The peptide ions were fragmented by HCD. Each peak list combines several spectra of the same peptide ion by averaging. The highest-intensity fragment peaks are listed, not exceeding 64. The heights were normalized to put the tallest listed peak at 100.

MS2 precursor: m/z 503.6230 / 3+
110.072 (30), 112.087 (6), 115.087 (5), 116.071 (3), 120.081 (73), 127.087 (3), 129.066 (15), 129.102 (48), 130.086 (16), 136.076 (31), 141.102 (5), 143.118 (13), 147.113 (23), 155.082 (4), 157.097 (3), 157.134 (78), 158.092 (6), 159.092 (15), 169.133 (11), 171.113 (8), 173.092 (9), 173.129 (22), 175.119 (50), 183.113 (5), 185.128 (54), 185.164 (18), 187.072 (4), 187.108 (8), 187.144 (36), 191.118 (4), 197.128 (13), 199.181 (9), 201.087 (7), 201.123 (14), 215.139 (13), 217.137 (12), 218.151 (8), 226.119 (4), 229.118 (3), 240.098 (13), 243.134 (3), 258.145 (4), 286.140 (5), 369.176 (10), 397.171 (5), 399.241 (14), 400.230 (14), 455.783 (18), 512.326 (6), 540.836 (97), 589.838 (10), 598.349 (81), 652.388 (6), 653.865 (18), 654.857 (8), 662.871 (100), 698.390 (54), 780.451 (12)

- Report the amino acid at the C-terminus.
  Arginine [R].

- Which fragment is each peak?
  * 175.12 = y1
* 400.23 = y3
* 399.24 = y6++
* 455.78 = y7++
* 512.33 = y8++
* 540.84 = y9++
* 598.35 = y10++
* 662.87 = y11++
* 698.39 = y12++
* 185.13 = b2
* 158.09 = y1-NH3
* 652.39 = y5-NH3
* 780.45 = y6-NH3
* 589.84 = y10-NH3++
* 653.87 = y11-H2O++
* 157.13 = a2
* 143.12 = int GL-CO
* 171.11 = int GL
* 173.09 = int AE-CO
* 201.09 = int AE
* 226.12 = int PQ
* 286.14 = int N[Deamidated]GL
* 112.09 = imm(R-NH3)

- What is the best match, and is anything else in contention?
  {"LAEN[Deamidated]GLIQIRPQR": "almost certain"}